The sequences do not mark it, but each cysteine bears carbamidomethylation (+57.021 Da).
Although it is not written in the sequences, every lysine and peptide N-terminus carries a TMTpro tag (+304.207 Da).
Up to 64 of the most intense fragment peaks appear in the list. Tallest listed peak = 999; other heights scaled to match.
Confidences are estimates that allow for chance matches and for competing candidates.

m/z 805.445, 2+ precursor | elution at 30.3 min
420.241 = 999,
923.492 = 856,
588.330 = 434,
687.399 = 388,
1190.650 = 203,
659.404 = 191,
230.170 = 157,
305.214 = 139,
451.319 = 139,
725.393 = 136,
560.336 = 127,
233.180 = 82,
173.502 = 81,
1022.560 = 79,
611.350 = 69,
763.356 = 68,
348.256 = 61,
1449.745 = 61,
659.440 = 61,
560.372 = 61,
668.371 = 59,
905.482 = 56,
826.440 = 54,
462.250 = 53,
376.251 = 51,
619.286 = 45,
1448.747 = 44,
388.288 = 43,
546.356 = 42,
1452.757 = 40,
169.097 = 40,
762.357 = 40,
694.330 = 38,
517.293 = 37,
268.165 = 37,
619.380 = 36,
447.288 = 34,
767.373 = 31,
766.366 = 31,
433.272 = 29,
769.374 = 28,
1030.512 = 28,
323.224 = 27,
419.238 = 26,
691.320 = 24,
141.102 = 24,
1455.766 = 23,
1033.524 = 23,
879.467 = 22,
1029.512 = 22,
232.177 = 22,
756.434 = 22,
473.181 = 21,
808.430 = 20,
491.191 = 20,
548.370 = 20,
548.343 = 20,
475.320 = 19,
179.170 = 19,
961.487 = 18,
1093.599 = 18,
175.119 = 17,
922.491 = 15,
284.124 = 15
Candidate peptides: {"DPAVPTGGCK": "99%"}
PTMs: only the fixed ones | Monoisotopic mass: 1608.8791 Da | Taxon: Rattus norvegicus
Fragment ions: int PA-CO 141.102, int PA 169.097, int PAV 268.165, intact tag 305.214, b1 420.241, y1 451.319, y6(2+) 462.250, int PTGGC 473.181, b2 517.293, a3 560.336, b3 588.330, y2 611.350, a4 659.404, y3 668.371, b4 687.399, y4 725.393, y5-H2O 808.430, y5 826.440, y6-H2O 905.482, y6 923.492, y7 1022.560, y8 1093.599, y9 1190.650

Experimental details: Organism(s): Rattus norvegicus. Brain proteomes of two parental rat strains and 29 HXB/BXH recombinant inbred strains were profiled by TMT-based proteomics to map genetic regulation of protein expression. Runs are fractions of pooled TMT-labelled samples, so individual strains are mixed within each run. Recorded for this sample: material: whole brain. Digestion was done with trypsin. Spectra from Orbitrap Fusion, fragmentation method HCD.